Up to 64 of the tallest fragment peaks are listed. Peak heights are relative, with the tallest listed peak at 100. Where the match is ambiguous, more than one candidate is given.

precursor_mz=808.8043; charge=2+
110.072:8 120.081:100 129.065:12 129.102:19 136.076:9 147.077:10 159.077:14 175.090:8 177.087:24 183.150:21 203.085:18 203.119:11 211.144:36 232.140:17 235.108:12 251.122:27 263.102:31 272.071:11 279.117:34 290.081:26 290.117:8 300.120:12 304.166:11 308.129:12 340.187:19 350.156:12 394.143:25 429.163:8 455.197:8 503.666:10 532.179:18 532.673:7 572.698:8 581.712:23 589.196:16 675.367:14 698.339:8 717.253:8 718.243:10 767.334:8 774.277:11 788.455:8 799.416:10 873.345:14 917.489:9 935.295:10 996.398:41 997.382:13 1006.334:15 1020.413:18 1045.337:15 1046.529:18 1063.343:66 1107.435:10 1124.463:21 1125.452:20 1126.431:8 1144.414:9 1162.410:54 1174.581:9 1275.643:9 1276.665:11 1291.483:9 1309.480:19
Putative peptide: EC[+57.0215]PSDEC[+57.0215]GAGVFMAS
ID confidence: confident, 99%
Molecular formula: C64H97N17O26S3; Mass error: -0.8 ppm; Share of listed intensity explained: 44%; Bond coverage: 9 of 14; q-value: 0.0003; Protein: Ubiquitin-ribosomal protein eS31 fusion protein (RPS27A, P62979); Neutral mass: 1615.594 Da
Peak identities: 177.09 y2, 308.13 y3, 455.20 y4, 290.08 b2, 589.20 b5, 718.24 b6, 935.30 b8, 1006.33 b9, 1063.34 b10, 1162.41 b11, 1309.48 b12, 159.08 y2-18, 290.12 y3-18, 1125.45 y11-18, 272.07 b2-18, 1045.34 b10-18, 1144.41 b11-18, 1291.48 b12-18, 300.12 int PSD, 304.17 int GVF, 350.16 int FMA, 429.16 int PSDE, 120.08 F immonium

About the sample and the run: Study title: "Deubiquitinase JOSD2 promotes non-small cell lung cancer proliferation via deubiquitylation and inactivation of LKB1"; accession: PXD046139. Organism(s): Homo sapiens. The sample: material: cell lysate affinity pull-down. Peptides were generated by digestion with trypsin. The instrument was Q Exactive Plus, and the fragmentation method was HCD.